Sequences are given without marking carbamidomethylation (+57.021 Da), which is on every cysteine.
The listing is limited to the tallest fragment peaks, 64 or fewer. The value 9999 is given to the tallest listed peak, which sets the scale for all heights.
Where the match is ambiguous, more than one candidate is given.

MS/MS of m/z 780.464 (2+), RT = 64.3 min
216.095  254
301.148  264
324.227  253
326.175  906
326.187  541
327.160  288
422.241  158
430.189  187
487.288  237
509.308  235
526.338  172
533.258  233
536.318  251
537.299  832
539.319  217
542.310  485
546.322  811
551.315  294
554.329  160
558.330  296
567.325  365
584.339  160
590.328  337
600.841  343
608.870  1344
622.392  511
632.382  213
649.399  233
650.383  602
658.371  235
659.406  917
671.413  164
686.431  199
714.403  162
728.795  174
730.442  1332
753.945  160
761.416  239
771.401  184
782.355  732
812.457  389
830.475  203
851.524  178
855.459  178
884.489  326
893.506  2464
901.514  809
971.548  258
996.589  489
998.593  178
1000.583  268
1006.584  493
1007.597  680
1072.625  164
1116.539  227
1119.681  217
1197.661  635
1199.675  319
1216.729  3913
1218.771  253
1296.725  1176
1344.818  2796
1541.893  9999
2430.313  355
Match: QSKPILYALSNVVK, very high, 99%
Molecular formula: C72H122N18O20 | Calculated mass: 1558.9083 Da | Bonds covered: 9 of 13 | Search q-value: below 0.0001
Fragment ions:
1216.729: y11
1344.818: y12
893.506: y8
608.870: y11++
730.442: y7
1296.725: b12-H2O
659.406: y6
537.299: b5-NH3
546.322: y5
901.514: b8
1197.661: b11-H2O
650.383: b6-NH3
326.187: b3-H2O
1006.584: y9
996.589: b9-H2O
542.310: b10-H2O++
812.457: b7-H2O
884.489: b8-NH3
558.330: int PILYA
551.315: b10++
301.148: int SNV
216.095: b2
324.227: int PIL
536.318: b5-H2O
487.288: int PILY
649.399: b6-H2O
1119.681: y10
830.475: b7
671.413: int PILYAL
554.329: b5

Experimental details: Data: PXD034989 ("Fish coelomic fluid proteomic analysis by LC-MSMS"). Protein cleavage by trypsin. Mass spectrometer: timsTOF Pro.